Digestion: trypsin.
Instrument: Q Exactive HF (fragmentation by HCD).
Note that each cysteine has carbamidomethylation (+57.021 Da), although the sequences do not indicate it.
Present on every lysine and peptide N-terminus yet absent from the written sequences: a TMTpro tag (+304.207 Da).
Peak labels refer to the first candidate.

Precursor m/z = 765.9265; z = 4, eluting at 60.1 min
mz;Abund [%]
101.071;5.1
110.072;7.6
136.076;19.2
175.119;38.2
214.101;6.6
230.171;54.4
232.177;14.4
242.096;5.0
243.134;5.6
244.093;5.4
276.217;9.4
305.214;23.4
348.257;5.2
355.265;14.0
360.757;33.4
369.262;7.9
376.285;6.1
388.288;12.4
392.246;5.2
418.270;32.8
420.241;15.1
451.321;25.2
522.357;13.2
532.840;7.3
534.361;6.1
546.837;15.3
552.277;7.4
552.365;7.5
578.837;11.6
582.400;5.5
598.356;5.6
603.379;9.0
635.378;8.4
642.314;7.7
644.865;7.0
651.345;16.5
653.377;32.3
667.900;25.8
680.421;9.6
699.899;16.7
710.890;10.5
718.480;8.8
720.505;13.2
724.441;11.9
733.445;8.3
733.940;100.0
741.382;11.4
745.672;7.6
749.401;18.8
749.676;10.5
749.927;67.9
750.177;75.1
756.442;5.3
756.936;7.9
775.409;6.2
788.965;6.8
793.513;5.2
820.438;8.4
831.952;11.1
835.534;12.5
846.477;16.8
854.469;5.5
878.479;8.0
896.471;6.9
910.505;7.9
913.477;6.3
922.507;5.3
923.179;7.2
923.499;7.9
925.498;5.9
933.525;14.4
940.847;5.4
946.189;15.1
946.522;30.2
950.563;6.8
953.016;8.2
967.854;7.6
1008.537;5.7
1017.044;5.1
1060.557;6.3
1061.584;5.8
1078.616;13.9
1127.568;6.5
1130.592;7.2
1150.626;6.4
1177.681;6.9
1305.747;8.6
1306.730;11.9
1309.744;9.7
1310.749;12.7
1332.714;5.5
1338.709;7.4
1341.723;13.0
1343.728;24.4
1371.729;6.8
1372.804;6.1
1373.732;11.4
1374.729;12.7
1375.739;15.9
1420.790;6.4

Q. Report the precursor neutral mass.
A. 3059.677 Da, where the mass equals 4 times (m/z − 1.00728).

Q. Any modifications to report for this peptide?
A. Yes. Modification(s): oxidation on M3.

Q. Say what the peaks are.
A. 750.177 precursor-CH4SO++++ 13C, 749.927 precursor-CH4SO++++, 175.119 y1, 360.757 y3++, 418.270 y4++, 653.377 y8++, 305.214 whole tag, 699.899 b7++, 933.525 y5-NH3, 1078.616 y6, 720.505 y3, 835.534 y4, 578.837 b5++, 831.952 y11++, 710.890 y9++, 1305.747 y8, 635.378 b6++, 953.016 y13++, 878.479 b10++, 369.262 b1++, 644.865 y8-NH3++, 1177.681 y7, 896.471 y12++, 950.563 y5, 1060.557 y15++, 775.409 y10++, 1061.584 y6-NH3, 1008.537 y14-NH3++, 756.442 b8++, 101.071 immonium Q, 1017.044 y14++

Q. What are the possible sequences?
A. KGM[+15.9949]SQLELEDQVQDDLKR
Chance of being right: 0.99
Likely also present: SCVVYAGESDAIVAQMHR [z=3] - 552.277 b2, 642.314 y5, 651.345 b3, 741.382 y6, 854.469 y7, 913.477 b5, 925.498 y8, 1127.568 y10